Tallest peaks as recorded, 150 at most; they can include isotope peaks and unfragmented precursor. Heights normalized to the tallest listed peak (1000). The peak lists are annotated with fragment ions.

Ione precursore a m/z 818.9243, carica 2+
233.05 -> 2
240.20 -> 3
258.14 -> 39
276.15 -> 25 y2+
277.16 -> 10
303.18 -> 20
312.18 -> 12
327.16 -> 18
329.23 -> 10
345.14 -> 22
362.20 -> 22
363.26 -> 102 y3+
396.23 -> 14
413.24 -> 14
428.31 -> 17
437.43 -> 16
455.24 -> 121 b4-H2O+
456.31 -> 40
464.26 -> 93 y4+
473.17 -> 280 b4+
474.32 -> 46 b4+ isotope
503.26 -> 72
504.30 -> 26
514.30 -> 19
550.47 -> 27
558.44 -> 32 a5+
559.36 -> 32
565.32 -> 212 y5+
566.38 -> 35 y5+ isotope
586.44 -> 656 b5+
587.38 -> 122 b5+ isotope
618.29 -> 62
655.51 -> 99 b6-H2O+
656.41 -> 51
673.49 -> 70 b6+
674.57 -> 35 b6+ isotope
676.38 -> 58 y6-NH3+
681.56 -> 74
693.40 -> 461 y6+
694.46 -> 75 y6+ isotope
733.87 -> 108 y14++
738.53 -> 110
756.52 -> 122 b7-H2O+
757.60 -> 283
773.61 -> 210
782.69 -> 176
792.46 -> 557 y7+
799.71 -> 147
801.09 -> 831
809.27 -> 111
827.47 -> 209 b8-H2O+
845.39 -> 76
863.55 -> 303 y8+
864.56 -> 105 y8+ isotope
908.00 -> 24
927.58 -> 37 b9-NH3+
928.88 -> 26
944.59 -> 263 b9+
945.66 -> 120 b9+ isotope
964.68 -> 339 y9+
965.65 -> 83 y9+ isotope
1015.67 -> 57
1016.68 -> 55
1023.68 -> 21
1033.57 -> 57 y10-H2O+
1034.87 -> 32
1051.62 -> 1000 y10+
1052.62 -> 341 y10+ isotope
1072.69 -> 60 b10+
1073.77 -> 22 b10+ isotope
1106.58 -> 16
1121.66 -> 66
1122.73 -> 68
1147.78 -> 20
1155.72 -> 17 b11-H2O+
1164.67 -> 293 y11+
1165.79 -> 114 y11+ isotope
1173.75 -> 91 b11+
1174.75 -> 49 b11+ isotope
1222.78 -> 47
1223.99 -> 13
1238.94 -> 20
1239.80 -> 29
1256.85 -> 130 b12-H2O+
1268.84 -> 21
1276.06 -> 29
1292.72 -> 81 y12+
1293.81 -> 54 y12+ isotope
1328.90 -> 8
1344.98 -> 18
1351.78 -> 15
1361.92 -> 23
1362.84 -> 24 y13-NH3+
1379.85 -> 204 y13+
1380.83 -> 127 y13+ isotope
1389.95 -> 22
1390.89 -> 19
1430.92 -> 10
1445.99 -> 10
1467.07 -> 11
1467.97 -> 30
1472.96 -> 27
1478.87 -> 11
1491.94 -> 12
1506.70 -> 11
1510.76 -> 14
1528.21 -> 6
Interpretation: (cam)-ISSQISTAVQTTSEK (fairly high)
Modifications: carbamidomethylation on the N-terminus | Chemical formula: C67H117N19O28 | Theoretical neutral mass: 1635.8315 Da | Precursor error: +1.5 ppm | Share of listed intensity explained: 69% | Cleavages seen: 13 of 14 | Protein match: NAD(P)-binding domain-containing protein (POPTR_001G244800, A9PH50) | Order not shown by the fragments: E14-K15

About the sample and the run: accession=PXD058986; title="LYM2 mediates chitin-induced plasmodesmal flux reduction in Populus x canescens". The biological source of the sample is Populus tremula x Populus alba. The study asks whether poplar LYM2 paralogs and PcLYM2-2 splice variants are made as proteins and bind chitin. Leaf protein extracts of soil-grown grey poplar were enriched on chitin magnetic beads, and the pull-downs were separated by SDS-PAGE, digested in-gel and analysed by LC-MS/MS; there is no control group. Experimental condition: strain: INRA 717-1B4; material: leaf; extract: chitin bead affinity pull-down, SDS-PAGE gel slice in-gel tryptic digest. Peptides were produced with trypsin as the protease. Instrument for these spectra: LTQ Orbitrap Velos. Low-resolution MS/MS; allow 0.5 m/z on fragment masses.